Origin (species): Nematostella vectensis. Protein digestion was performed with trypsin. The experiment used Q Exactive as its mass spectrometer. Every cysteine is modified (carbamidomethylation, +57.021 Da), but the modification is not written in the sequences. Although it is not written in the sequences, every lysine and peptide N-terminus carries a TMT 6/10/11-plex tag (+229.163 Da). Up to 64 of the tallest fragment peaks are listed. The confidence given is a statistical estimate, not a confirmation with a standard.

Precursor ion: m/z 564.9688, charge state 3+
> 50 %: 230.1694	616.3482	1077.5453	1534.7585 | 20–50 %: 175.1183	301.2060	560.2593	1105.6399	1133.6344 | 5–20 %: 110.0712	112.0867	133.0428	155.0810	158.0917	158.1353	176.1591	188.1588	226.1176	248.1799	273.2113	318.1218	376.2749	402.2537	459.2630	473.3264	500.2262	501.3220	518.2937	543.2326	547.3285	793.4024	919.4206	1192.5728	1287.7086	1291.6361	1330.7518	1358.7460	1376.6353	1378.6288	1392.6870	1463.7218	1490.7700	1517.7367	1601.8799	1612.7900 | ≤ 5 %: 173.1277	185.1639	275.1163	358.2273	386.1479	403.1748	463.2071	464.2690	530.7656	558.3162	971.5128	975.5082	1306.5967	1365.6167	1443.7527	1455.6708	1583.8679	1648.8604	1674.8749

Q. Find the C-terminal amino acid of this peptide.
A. Arginine (R)

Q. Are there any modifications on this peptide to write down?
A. No, none.

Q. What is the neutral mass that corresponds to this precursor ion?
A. Take the m/z, subtract 1.00728, multiply what remains by 3, and you get 1691.885 Da.

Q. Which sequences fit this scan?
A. ATVDCKPGACR (prob. 99%)

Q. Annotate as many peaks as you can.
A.
* 1077.5453 = y7
* 230.1694 = tag ion
* 616.3482 = b4
* 175.1183 = y1
* 1133.6344 = b6
* 560.2593 = y5
* 1105.6399 = a6
* 301.2060 = b1
* 543.2326 = y5-17
* 402.2537 = b2
* 1392.6870 = y10
* 1330.7518 = a9
* 273.2113 = a1
* 501.3220 = b3
* 318.1218 = y2-17
* 1192.5728 = y8
* 1287.7086 = b8
* 158.0917 = y1-17
* 112.0867 = immonium R-17
* 226.1176 = internal PGA
* 1291.6361 = y9
* 133.0428 = immonium C(cam)
* 1358.7460 = b9
* 473.3264 = a3
* 155.0810 = internal PG
* 459.2630 = y6^2
* 518.2937 = internal CK
* 558.3162 = b6-18^2
* 463.2071 = y4
* 386.1479 = internal PGAC
* 530.7656 = y7-17^2

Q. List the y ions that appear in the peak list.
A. y1, y4, y5, y6, y7, y8, y9 and y10.

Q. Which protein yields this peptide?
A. Sushi, von Willebrand factor type A, EGF and pentraxin domain-containing protein 1-like (NEMVEDRAFT_v1g125015, A7SNM7), residues 991 to 1001.

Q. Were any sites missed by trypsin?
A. Missed cleavages: none.